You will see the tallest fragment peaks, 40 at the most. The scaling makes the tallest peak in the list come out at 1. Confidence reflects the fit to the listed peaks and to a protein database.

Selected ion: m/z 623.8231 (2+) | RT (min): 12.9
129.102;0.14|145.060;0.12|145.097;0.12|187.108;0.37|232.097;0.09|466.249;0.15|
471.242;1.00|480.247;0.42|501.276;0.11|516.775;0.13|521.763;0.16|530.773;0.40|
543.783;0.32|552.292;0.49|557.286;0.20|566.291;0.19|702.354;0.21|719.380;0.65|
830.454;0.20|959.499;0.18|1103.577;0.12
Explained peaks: 187.108 (y2), 145.060 (b2), 232.097 (b3), 501.276 (b5), 702.354 (b7), 830.454 (b8), 959.499 (b9), 480.247 (b9++), 530.773 (b10++), 566.291 (b11++), 471.242 (b9-H2O++), 521.763 (b10-H2O++), 557.286 (b11-H2O++)
Putative peptide: SGSLRSNKETAP
Match probability: 0.99
Precursor error: +0.3 ppm; Matched intensity: 63%; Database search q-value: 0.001; Neutral mass: 1245.632 Da

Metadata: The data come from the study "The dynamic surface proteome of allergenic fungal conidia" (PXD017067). Recorded for this sample: material: resting conidia. The digesting enzyme was trypsin. Source instrument: Q Exactive.